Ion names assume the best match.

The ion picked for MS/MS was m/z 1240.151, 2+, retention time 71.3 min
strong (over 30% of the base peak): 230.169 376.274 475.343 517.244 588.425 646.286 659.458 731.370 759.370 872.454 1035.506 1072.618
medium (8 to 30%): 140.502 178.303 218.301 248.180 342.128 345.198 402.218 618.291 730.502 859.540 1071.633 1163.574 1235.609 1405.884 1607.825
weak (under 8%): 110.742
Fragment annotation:
y1+	376.274
y2+	475.343
y3+	588.425
y4+	659.458
y5+	730.502
y6+	859.540
y8+	1071.633
y13+	1607.825
b1+	345.198
b2+	402.218
b3+	517.244
b4+	646.286
b5+	759.370
b6+	872.454
b7+	1035.506
b8+	1163.574
a4+	618.291
a5+	731.370
internal PDE	342.128
cleaved tag	230.169
Assignment: [TMT6plex]-DGDEIIYQASSPDEAALVK[TMT6plex] - high, 99%
Mods: a TMT 6/10/11-plex tag on the N-terminus and a TMT 6/10/11-plex tag on K19 | Formula: C103[13C]8H177N23[15N]2O38 | Calculated mass: 2478.2895 Da | Explained intensity: 87% | Bonds covered: 15 of 18 | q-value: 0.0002 | Protein match: Phospholipid-transporting ATPase IB (Atp8a2, P98200) | Position in protein: 475-493 | Precursor neutral mass: 2478.287 Da | Order not shown by the fragments: A9-S11, P12-D13

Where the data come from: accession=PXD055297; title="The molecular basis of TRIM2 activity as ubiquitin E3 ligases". The study covers Homo sapiens and Mus musculus. Sample conditions: method: TMT isobaric labelling, high pH reversed-phase fractionation, nanoLC-MS/MS DDA; fraction: fraction 7. Proteins were proteolysed with trypsin. Frag. method: HCD.